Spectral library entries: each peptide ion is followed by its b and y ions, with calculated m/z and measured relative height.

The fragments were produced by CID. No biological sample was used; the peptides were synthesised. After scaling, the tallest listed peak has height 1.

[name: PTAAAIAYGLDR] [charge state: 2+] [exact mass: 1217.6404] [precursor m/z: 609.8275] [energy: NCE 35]
m/z          RA           Ion
175.119      0.02         y1+
199.108      0.05         b2+
270.145      0.08         b3+
290.146      0.04         y2+
341.182      0.15         b4+
403.230      0.08         y3+
404.222      0.02         y7++
412.219      0.28         b5+
460.251      0.41         y4+
475.259      0.02         y9++
510.777      0.15         y10++
525.303      0.33         b6+
561.301      0.10         y11++
596.340      0.20         b7+
623.315      0.69         y5+
694.352      1.00         y6+
759.404      0.21         b8+
807.436      0.76         y7+
816.425      0.05         b9+
878.473      0.43         y8+
929.509      0.06         b10+
949.510      0.20         y9+
1020.547     0.37         y10+
1044.536     0.04         b11+
1121.595     0.07         y11+

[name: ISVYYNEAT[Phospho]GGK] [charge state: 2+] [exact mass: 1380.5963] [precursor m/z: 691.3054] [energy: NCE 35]
m/z          RA           Ion
261.156      0.03         y3+
300.192      0.02         b3+
442.170      0.04         y4+
463.255      0.04         b4+
513.207      0.08         y5+
541.713      0.03         y9++
591.247      0.16         y10++
626.318      0.03         b5+
634.763      0.04         y11++
642.249      1.00         y6+
740.361      0.02         b6+
756.292      0.14         y7+
919.356      0.25         y8+
1082.419     0.22         y9+
1181.487     0.06         y10+
1235.498     0.01         b11+
1268.520     0.02         y11+

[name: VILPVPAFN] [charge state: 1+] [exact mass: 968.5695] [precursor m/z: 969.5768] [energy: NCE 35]
m/z          RA           Ion
280.129      0.02         y2+
326.244      0.01         b3+
423.297      0.02         b4+
448.219      1.00         y4+
522.365      0.07         b5+
547.287      0.01         y5+
644.340      0.94         y6+
690.455      0.08         b7+
757.424      0.34         y7+
837.523      0.31         b8+
870.508      0.02         y8+

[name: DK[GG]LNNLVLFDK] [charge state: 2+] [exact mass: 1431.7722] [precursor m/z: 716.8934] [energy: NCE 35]
m/z          RA           Ion
262.140      0.17         y2+
311.184      0.04         y5++
358.172      0.19         b2+
409.208      0.40         y3+
456.251      0.02         b7++
471.256      0.28         b3+
481.769      0.02         y8++
512.793      0.02         b8++
522.292      1.00         y4+
538.311      0.03         y9++
585.299      0.13         b4+
586.327      0.10         b9++
621.361      0.32         y5+
643.841      0.07         b10++
659.380      0.45         y10++
699.342      0.42         b5+
734.445      0.13         y6+
812.426      0.12         b6+
848.488      0.23         y7+
911.495      0.44         b7+
962.531      0.61         y8+
1024.579     0.29         b8+
1075.615     0.74         y9+
1171.647     0.24         b9+
1286.674     0.12         b10+

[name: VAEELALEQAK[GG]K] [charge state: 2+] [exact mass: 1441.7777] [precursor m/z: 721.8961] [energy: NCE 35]
m/z          RA           Ion
300.155      0.13         b3+
389.251      0.25         y2+
415.740      0.02         y6++
429.198      0.15         b4+
451.259      0.02         y7++
460.288      0.32         y3+
507.801      0.05         y8++
542.282      0.20         b5+
572.322      0.22         y9++
588.346      0.49         y4+
613.319      0.34         b6+
636.843      0.36         y10++
648.843      0.03         b11++
672.362      0.20         y11++
726.403      0.05         b7+
830.473      0.83         y6+
855.446      0.25         b8+
901.510      1.00         y7+
983.504      0.11         b9+
1014.594     0.35         y8+
1054.542     0.20         b10+
1143.637     0.12         y9+
1272.679     0.03         y10+
1296.679     0.33         b11+

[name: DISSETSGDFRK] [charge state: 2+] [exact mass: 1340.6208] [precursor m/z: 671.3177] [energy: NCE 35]
m/z          RA           Ion
229.118      0.07         b2+
303.214      0.03         y2+
316.150      0.06         b3+
355.185      0.01         y6++
405.709      0.04         y7++
450.282      0.56         y3+
470.230      0.04         y8++
513.746      0.39         y9++
532.225      0.06         b5+
557.262      0.80         y10++
565.309      0.08         y4+
598.265      0.06         b11++
613.804      1.00         y11++
622.331      0.32         y5+
633.273      0.09         b6+
709.363      0.34         y6+
720.305      0.03         b7+
777.326      0.05         b8+
810.410      0.59         y7+
892.353      0.12         b9+
939.453      0.20         y8+
1026.485     0.17         y9+
1113.517     0.33         y10+
1195.523     0.08         b11+

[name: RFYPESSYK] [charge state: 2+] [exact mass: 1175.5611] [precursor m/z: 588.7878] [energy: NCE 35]
m/z          RA           Ion
282.650      0.02         b4++
304.177      0.05         b2+
310.176      0.22         y2+
347.171      0.06         b5++
390.687      0.02         b6++
397.208      0.12         y3+
467.240      0.37         b3+
484.240      0.75         y4+
515.735      0.01         b8++
564.293      0.10         b4+
613.283      0.02         y5+
693.336      1.00         b5+
710.336      0.35         y6+
780.367      0.25         b6+
867.400      0.78         b7+
873.399      0.08         y7+
1020.467     0.14         y8+
1030.463     0.92         b8+

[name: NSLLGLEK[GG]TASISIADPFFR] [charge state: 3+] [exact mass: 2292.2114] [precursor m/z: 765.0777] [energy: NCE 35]
m/z          RA           Ion
283.658      0.03         y4++
315.166      0.12         b3+
322.187      0.02         y2+
341.171      0.02         y5++
428.250      0.09         b4+
433.232      0.02         y7++
469.256      0.03         y3+
476.748      0.02         y8++
485.272      0.03         b5+
533.290      0.04         y9++
535.796      0.02         b9++
566.309      0.55         y4+
571.314      0.05         b10++
576.806      0.03         y10++
598.356      0.25         b6+
612.325      0.03         y11++
614.830      0.05         b11++
662.848      0.20         y12++
671.372      0.12         b12++
681.336      1.00         y5+
714.888      0.17         b13++
727.398      0.21         b7+
752.373      0.98         y6+
771.430      0.05         b14++
783.917      0.08         y13++
806.949      0.32         b15++
848.439      0.08         y14++
864.462      0.22         b16++
865.457      0.59         y7+
904.981      0.05         y15++
912.989      0.03         b17++
933.491      0.19         y16++
952.489      0.54         y8+
969.536      0.09         b8+
986.523      0.03         b18++
1046.575     0.09         y18++
1060.057     0.08         b19++
1065.573     0.04         y9+
1070.584     0.06         b9+
1090.092     0.01         y19++
1141.621     0.09         b10+
1152.605     0.04         y10+
1223.642     0.01         y11+
1228.653     0.05         b11+
1341.737     0.04         b12+
1428.769     0.01         b13+

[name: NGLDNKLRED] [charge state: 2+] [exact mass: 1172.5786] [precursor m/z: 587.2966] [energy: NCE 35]
m/z          RA           Ion
285.156      0.15         b3+
387.709      0.12         y6++
400.183      0.08         b4+
419.188      0.23         y3+
445.222      0.08         y7++
456.257      0.21         b8++
501.764      0.25         y8++
514.226      0.08         b5+
520.778      1.00         b9++
530.275      0.62         y9++
532.273      0.23         y4+
660.367      0.10         y5+
755.405      0.04         b7+
774.410      0.25         y6+
889.437      0.29         y7+
911.506      0.06         b8+
1002.521     0.06         y8+
1040.548     0.02         b9+

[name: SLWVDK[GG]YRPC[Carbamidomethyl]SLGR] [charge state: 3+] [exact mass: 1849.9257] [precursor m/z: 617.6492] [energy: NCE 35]
m/z          RA           Ion
201.123      0.09         b2+
387.203      0.24         b3+
423.224      0.21         y7++
486.271      0.12         b4+
503.753      0.03         b7++
504.756      0.35         y8++
581.804      0.41         b8++
592.287      0.06         y5+
601.298      0.09         b5+
625.825      0.26         y9++
683.338      0.71         y10++
689.340      0.26         y6+
732.872      0.97         y11++
825.912      1.00         y12++
843.436      0.06         b6+
1006.499     0.03         b7+